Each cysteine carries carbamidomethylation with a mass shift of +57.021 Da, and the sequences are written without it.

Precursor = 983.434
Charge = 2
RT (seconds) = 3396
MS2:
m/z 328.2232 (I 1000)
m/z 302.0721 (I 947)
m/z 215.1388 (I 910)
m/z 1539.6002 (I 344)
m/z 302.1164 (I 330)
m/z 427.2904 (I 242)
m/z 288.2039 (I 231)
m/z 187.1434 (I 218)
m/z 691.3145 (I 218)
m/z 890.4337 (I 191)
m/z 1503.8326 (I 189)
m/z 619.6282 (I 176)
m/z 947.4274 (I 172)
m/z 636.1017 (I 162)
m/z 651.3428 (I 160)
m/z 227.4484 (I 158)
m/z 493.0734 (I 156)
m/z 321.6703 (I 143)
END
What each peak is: 187.1434 a2, 215.1388 b2, 288.2039 y2, 328.2232 b3, 427.2904 b4, 691.3145 y5, 947.4274 y8, 1539.6002 y13
Putative IDs:
  TILVCDSDDGAQQCDIR [0.90]
Calculated monoisotopic mass: 1964.8568 Da
Backbone bonds with an ion: 6 of 16
Precursor neutral mass: 1964.853 Da
Residues the ladder does not order: T1-I2, C5-D9, G10-Q12, Q13-D15, I16-R17

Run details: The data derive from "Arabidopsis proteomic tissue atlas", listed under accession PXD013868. The sample was obtained from Arabidopsis thaliana. Protein digestion was performed with trypsin. Recorded with HCD fragmentation (instrument: Q Exactive HF).